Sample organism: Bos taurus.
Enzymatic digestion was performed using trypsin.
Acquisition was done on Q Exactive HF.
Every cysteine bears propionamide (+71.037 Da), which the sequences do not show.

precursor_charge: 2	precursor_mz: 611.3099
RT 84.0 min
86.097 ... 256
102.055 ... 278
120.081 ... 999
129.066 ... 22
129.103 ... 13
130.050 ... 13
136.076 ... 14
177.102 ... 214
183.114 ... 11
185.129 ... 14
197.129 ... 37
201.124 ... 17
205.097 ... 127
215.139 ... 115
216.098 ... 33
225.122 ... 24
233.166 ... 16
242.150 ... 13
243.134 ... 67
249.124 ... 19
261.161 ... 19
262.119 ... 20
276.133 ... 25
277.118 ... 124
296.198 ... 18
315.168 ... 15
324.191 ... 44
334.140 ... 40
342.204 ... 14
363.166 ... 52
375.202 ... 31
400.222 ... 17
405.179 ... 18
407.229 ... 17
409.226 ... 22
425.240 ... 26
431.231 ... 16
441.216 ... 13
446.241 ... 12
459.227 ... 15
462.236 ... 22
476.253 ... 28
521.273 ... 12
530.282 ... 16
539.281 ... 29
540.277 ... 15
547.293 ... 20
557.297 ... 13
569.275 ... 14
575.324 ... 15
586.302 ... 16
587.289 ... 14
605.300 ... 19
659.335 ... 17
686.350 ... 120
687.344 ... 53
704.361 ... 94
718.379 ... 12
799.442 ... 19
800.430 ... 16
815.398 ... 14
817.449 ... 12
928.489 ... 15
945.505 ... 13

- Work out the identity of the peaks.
  86.10 Imm-L/I
102.06 Imm-E
120.08 Imm-F
177.10 a2
185.13 internal AL
205.10 b2
215.14 internal IE-CO
225.12 internal IE-H2O
243.13 internal IE
249.12 internal FE-CO
277.12 internal FE
334.14 b3
400.22 y6-H2O++
405.18 b4
409.23 y6++
462.24 y3
686.35 y5-H2O
704.36 y5
799.44 y6-H2O
817.45 y6

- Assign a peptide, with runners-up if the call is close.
  GFEALIEKEW (confidence 95%)

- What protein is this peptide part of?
  phosphatidylinositol-3,5-bisphosphate 3-phosphatase (MTMR1, A0AAA9SLC8), residues 522 to 531.

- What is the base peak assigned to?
  The peak at m/z 120.081 is assigned to Imm-F, which represents the immonium ion of phenylalanine.